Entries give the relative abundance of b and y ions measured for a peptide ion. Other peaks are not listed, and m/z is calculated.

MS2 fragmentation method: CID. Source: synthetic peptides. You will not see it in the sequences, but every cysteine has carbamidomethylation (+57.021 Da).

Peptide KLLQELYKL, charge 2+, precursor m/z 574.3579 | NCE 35
<pre>
242.186, 5 (b2)
260.197, 17 (y2)
355.270, 5 (b3)
423.260, 10 (y3)
483.329, 3 (b4)
508.811, 6 (b8^2)
536.344, 10 (y4)
612.372, 9 (b5)
665.387, 9 (y5)
725.456, 25 (b6)
793.445, 10 (y6)
888.519, 100 (b7)
906.529, 29 (y7)
1016.614, 8 (b8)
1019.614, 27 (y8)
</pre>

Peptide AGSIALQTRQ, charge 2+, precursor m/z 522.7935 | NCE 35
<pre>
216.098, 4 (b3)
303.178, 18 (y2)
329.182, 8 (b4)
358.706, 2 (y6^2)
400.219, 17 (b5)
404.225, 40 (y3)
415.248, 6 (y7^2)
449.759, 26 (b9^2)
458.764, 12 (y8^2)
487.275, 11 (y9^2)
513.303, 100 (b6)
532.284, 43 (y4)
641.362, 17 (b7)
645.368, 56 (y5)
716.405, 54 (y6)
742.409, 8 (b8)
829.489, 12 (y7)
898.510, 91 (b9)
</pre>

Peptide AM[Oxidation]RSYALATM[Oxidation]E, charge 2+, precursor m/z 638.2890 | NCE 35
<pre>
295.096, 27 (y2)
375.181, 4 (b3)
396.144, 38 (y3)
405.202, 2 (b7^2)
440.721, 2 (b8^2)
462.213, 5 (b4)
467.181, 44 (y4)
491.245, 6 (b9^2)
529.253, 6 (y9^2)
564.762, 57 (b10^2)
580.265, 24 (y5)
602.770, 10 (y10^2)
625.276, 11 (b5)
651.302, 6 (y6)
696.313, 31 (b6)
809.397, 100 (b7)
814.365, 5 (y7)
880.435, 85 (b8)
901.397, 3 (y8)
981.482, 36 (b9)
1057.498, 3 (y9)
1128.518, 17 (b10)
</pre>

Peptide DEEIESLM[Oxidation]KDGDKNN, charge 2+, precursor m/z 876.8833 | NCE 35
<pre>
374.119, 40 (b3)
375.199, 16 (y3)
469.206, 4 (y8^2)
487.203, 16 (b4)
547.247, 28 (y5)
569.264, 4 (y10^2)
616.246, 20 (b5)
633.785, 8 (y11^2)
662.274, 20 (y6)
689.788, 4 (b12^2)
690.327, 24 (y12^2)
703.278, 12 (b6)
753.835, 16 (b13^2)
754.849, 20 (y13^2)
790.369, 28 (y7)
810.857, 100 (b14^2)
816.362, 16 (b7)
819.370, 52 (y14^2)
937.404, 28 (y8)
963.398, 12 (b8)
1050.488, 12 (y9)
1137.521, 40 (y10)
1206.519, 48 (b10)
1263.541, 8 (b11)
1266.563, 24 (y11)
1378.568, 40 (b12)
1379.647, 28 (y12)
1506.663, 8 (b13)
</pre>

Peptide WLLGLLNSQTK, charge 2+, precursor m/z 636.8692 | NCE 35
<pre>
248.160, 3 (y2)
300.171, 36 (b2)
376.219, 2 (y3)
413.255, 14 (b3)
463.251, 11 (y4)
470.276, 11 (b4)
487.287, 13 (y9^2)
543.830, 2 (y10^2)
577.294, 28 (y5)
583.360, 21 (b5)
690.378, 49 (y6)
696.444, 12 (b6)
803.462, 13 (y7)
810.487, 3 (b7)
860.484, 69 (y8)
897.519, 2 (b8)
973.568, 100 (y9)
1025.578, 2 (b9)
1086.652, 4 (y10)
1126.625, 2 (b10)
</pre>

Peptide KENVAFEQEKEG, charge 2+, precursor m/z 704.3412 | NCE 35
<pre>
258.145, 11 (b2)
333.177, 13 (y3)
372.188, 3 (b3)
409.706, 1 (b7^2)
462.219, 8 (y4)
471.256, 14 (b4)
518.751, 1 (y9^2)
538.256, 2 (b9^2)
542.293, 19 (b5)
575.772, 3 (y10^2)
590.278, 11 (y5)
602.304, 4 (b10^2)
640.294, 3 (y11^2)
666.825, 100 (b11^2)
689.362, 25 (b6)
719.321, 14 (y6)
818.404, 23 (b7)
866.389, 29 (y7)
937.426, 39 (y8)
946.463, 20 (b8)
1036.495, 8 (y9)
1075.505, 52 (b9)
1150.537, 16 (y10)
1203.600, 13 (b10)
1279.580, 18 (y11)
</pre>

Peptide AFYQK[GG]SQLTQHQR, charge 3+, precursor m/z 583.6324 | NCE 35
<pre>
219.113, 5 (b2)
303.178, 2 (y2)
335.175, 2 (y5^2)
382.176, 2 (b3)
391.717, 2 (y6^2)
440.236, 5 (y3)
455.746, 2 (y7^2)
499.262, 17 (y8^2)
510.235, 1 (b4)
540.777, 1 (b8^2)
568.295, 5 (y4)
620.331, 20 (y9^2)
669.343, 5 (y5)
684.361, 10 (y10^2)
752.373, 3 (b5)
765.892, 100 (y11^2)
782.427, 3 (y6)
839.405, 3 (b6)
</pre>

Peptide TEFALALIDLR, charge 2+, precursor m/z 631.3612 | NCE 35
<pre>
231.098, 15 (b2)
288.203, 53 (y2)
350.721, 2 (y6^2)
378.166, 12 (b3)
403.230, 60 (y3)
442.782, 7 (y8^2)
449.203, 21 (b4)
516.314, 100 (y4)
562.287, 39 (b5)
580.837, 6 (y10^2)
700.435, 98 (y6)
746.408, 57 (b7)
813.519, 37 (y7)
859.492, 47 (b8)
884.556, 29 (y8)
974.519, 15 (b9)
1031.625, 63 (y9)
1087.603, 11 (b10)
</pre>

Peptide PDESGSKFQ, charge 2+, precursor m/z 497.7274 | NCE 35
<pre>
147.076, 14 (y1)
213.087, 73 (b2)
294.145, 42 (y2)
327.166, 5 (y6^2)
342.130, 63 (b3)
391.688, 15 (y7^2)
422.240, 22 (y3)
424.693, 17 (b8^2)
429.162, 49 (b4)
449.201, 17 (y8^2)
486.183, 15 (b5)
566.293, 100 (y5)
573.215, 12 (b6)
653.325, 80 (y6)
701.310, 42 (b7)
782.368, 90 (y7)
848.378, 36 (b8)
897.395, 61 (y8)
</pre>

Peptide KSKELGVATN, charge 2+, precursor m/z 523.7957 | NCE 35
<pre>
216.134, 10 (b2)
234.108, 32 (y2)
305.146, 23 (y3)
344.229, 6 (b3)
371.727, 6 (b7^2)
404.214, 6 (y4)
407.245, 10 (b8^2)
416.232, 3 (y8^2)
457.769, 39 (b9^2)
459.748, 6 (y9^2)
461.235, 16 (y5)
473.272, 16 (b4)
574.320, 16 (y6)
586.356, 29 (b5)
643.377, 13 (b6)
703.362, 10 (y7)
742.446, 100 (b7)
813.483, 74 (b8)
831.457, 10 (y8)
914.531, 42 (b9)
918.489, 48 (y9)
</pre>

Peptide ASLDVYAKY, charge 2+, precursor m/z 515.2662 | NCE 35
<pre>
159.076, 6 (b2)
182.081, 45 (y1)
272.160, 2 (b3)
310.176, 30 (y2)
381.213, 21 (y3)
387.187, 16 (b4)
424.729, 18 (b8^2)
436.232, 29 (y7^2)
479.748, 3 (y8^2)
486.256, 44 (b5)
544.277, 66 (y4)
643.345, 25 (y5)
649.319, 15 (b6)
720.356, 41 (b7)
758.372, 48 (y6)
848.451, 100 (b8)
871.456, 31 (y7)
958.488, 4 (y8)
</pre>

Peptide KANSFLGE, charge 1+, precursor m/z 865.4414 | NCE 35
<pre>
314.182, 4 (b3)
318.166, 1 (y3)
401.214, 5 (b4)
465.234, 2 (y4)
548.283, 26 (b5)
552.266, 2 (y5)
661.367, 100 (b6)
666.309, 6 (y6)
718.388, 41 (b7)
737.346, 9 (y7)
</pre>

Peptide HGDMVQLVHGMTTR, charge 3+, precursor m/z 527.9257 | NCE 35
<pre>
175.119, 2 (y1)
195.088, 7 (b2)
270.615, 4 (b5^2)
276.167, 1 (y2)
310.115, 6 (b3)
334.645, 10 (b6^2)
351.671, 61 (y6^2)
377.214, 6 (y3)
391.187, 12 (b7^2)
401.205, 11 (y7^2)
441.155, 12 (b4)
457.747, 7 (y8^2)
508.255, 14 (y4)
509.250, 44 (b9^2)
521.777, 5 (y9^2)
537.761, 6 (b10^2)
540.224, 15 (b5)
565.276, 88 (y5)
571.311, 9 (y10^2)
603.281, 3 (b11^2)
636.831, 19 (y11^2)
653.805, 2 (b12^2)
668.282, 42 (b6)
694.345, 28 (y12^2)
702.335, 100 (y6)
704.329, 4 (b13^2)
722.855, 84 (y13^2)
781.366, 39 (b7)
801.404, 21 (y7)
880.435, 47 (b8)
914.488, 10 (y8)
1042.546, 3 (y9)
</pre>

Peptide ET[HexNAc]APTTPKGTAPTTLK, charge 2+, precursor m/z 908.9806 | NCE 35
<pre>
361.245, 5 (y3)
462.292, 3 (y4)
505.214, 2 (b3)
507.303, 2 (y10^2)
557.827, 5 (y11^2)
559.345, 35 (y5)
602.267, 8 (b4)
630.382, 12 (y6)
656.877, 98 (y13^2)
678.338, 5 (b12^2)
692.396, 57 (y14^2)
703.314, 1 (b5)
731.430, 5 (y7)
779.386, 1 (b14^2)
788.451, 27 (y8)
844.459, 8 (y15^2)
901.415, 4 (b7)
916.546, 2 (y9)
1013.599, 100 (y10)
1029.510, 1 (b8)
1086.531, 1 (b9)
1114.647, 17 (y11)
1187.579, 5 (b10)
1215.694, 4 (y12)
1258.616, 6 (b11)
1312.747, 43 (y13)
1355.669, 9 (b12)
1383.784, 10 (y14)
1557.764, 2 (b14)
1670.848, 3 (b15)
</pre>